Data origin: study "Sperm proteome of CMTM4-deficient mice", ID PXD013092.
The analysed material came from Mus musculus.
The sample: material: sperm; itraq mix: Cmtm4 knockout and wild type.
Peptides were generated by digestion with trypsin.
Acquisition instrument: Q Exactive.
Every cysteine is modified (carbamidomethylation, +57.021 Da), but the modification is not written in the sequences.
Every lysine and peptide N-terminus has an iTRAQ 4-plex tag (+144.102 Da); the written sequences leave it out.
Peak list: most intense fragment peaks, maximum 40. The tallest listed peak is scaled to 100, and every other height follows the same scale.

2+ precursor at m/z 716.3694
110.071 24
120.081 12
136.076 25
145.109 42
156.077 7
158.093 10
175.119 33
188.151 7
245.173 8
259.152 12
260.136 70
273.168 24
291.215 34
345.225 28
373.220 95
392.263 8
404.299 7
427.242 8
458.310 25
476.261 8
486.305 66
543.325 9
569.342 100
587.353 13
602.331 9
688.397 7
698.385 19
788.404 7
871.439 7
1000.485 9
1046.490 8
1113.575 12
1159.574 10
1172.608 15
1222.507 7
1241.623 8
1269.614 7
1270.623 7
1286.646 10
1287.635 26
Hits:
1) QLEEERQEAR [0.90]
Modified residues: only the fixed ones | Error: +0.5 ppm | Cleavages seen: 4 of 9 | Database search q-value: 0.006 | Protein: Trafficking protein particle complex subunit 9 (Trappc9, Q3U0M1) | Location: 965-974 | Organism: Mus musculus | Neutral mass: 1430.724 Da | Stretches of unproven order: E5-A9
Identified fragments: 145.109 (cleaved tag); 158.093 (y1-NH3); 175.119 (y1); 245.173 (a1); 273.168 (b1); 788.404 (y6); 1046.490 (y8); 1159.574 (y9)